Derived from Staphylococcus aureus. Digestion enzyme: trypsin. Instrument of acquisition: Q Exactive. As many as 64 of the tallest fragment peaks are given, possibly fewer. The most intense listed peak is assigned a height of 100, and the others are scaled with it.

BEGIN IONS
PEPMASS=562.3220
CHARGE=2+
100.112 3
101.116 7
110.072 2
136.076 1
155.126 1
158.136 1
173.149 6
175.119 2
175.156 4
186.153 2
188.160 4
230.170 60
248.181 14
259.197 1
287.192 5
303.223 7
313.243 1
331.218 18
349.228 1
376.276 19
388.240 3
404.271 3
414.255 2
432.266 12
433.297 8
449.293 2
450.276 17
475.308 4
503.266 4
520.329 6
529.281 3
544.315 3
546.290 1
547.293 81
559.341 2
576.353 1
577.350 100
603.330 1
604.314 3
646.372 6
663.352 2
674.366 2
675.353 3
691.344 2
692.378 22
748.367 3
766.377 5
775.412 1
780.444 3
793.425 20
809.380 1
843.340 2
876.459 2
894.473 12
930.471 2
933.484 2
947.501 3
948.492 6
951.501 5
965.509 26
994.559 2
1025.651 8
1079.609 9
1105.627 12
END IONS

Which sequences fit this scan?
[+229.1629]-TTN[+0.9840]GSGK[+229.1629]
Assignment confidence: high
Other possibilities: -

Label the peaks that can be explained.
376.276 is y1 | 433.297 is y2 | 520.329 is y3 | 577.350 is y4 | 692.378 is y5 | 793.425 is y6 | 331.218 is b1 | 432.266 is b2 | 547.293 is b3 | 604.314 is b4 | 691.344 is b5 | 748.367 is b6 | 559.341 is y4-H2O | 674.366 is y5-H2O | 675.353 is y5-NH3 | 775.412 is y6-H2O | 414.255 is b2-H2O | 529.281 is b3-H2O | 303.223 is a1 | 404.271 is a2 | 663.352 is a5 | 230.170 is whole tag

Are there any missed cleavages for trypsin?
Zero.

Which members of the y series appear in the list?
y1, y2, y3, y4, y5 and y6.